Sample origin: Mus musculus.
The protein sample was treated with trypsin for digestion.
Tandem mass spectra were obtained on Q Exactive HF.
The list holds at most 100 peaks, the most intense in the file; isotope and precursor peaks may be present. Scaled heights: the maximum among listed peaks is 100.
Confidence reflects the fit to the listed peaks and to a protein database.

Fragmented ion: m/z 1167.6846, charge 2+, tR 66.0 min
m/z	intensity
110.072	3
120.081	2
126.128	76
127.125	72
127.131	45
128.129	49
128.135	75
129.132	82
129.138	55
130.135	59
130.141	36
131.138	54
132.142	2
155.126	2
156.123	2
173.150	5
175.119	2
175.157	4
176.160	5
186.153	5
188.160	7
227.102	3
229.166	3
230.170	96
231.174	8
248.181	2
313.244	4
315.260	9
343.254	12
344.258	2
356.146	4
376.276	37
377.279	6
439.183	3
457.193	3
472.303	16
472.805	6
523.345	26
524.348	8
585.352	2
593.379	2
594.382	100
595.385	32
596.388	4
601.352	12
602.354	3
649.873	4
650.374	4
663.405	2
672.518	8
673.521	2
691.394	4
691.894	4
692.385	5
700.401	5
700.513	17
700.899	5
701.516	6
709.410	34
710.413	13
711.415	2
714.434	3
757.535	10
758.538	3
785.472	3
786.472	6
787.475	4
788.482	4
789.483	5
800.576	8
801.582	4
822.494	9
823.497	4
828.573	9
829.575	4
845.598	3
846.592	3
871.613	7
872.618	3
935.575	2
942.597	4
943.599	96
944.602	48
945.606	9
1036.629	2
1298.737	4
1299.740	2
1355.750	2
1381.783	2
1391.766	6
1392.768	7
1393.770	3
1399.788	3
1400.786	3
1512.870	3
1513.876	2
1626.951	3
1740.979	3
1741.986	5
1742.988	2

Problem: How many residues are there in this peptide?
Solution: Its length is 15 residues.

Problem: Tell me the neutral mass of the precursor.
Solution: Neutral mass: 2333.355 Da; formula: (m/z − 1.00728) × 2.

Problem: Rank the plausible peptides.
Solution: (tmt)-LK(tmt)GADPEETILN(deam)AFK(tmt)
Conf.: firm, 99%

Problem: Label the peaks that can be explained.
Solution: 376.28 y1+, 523.35 y2+, 594.38 y3+, 709.41 y4+, 822.49 y5+, 935.58 y6+, 1036.63 y7+, 1391.77 y10+, 343.25 b1+, 700.51 b2+, 757.54 b3+, 828.57 b4+, 943.60 b5+, 585.35 b7++, 1298.74 b8+, 649.87 b8++, 1399.79 b9+, 700.40 b9++, 1512.87 b10+, 1740.98 b12+, 692.39 y4-NH3+, 1381.78 b9-H2O+, 691.39 b9-H2O++, 315.26 a1+, 672.52 a2+, 800.58 a4+, 227.10 internal PE, 356.15 internal PEE, 457.19 internal PEET, 601.35 internal K(tmt)GAD, 120.08 imm F, 230.17 intact tag, 126.13 tag reporter, 127.13 tag reporter, 127.13 tag reporter, 128.13 tag reporter, 128.14 tag reporter, 129.13 tag reporter, 129.14 tag reporter, 130.14 tag reporter, 130.14 tag reporter, 131.14 tag reporter, 132.14 tag reporter isotope, 231.17 intact tag isotope, 344.26 b1+ isotope, 377.28 y1+ isotope, 524.35 y2+ isotope, 595.39 y3+ isotope, 596.39 y3+ 2nd isotope, 602.35 internal K(tmt)GAD isotope, 650.37 b8++ isotope, 673.52 a2+ isotope, 691.89 b9-H2O++ isotope, 700.90 b9++ isotope, 701.52 b2+ isotope, 710.41 y4+ isotope, 711.42 y4+ 2nd isotope, 758.54 b3+ isotope, 801.58 a4+ isotope, 823.50 y5+ isotope, 829.58 b4+ isotope, 944.60 b5+ isotope, 945.61 b5+ 2nd isotope, 1299.74 b8+ isotope, 1392.77 y10+ isotope, 1393.77 y10+ 2nd isotope, 1400.79 b9+ isotope, 1513.88 b10+ isotope, 1741.99 b12+ isotope, 1742.99 b12+ 2nd isotope

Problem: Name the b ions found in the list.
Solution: b1, b2, b3, b4, b5, b7, b8, b9, b10 and b12.

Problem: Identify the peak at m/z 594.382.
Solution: What appears at m/z 594.382 is y3+, namely the last 3 residues (AFK), charge 1+.

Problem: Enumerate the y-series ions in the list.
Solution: y1, y2, y3, y4, y5, y6, y7 and y10.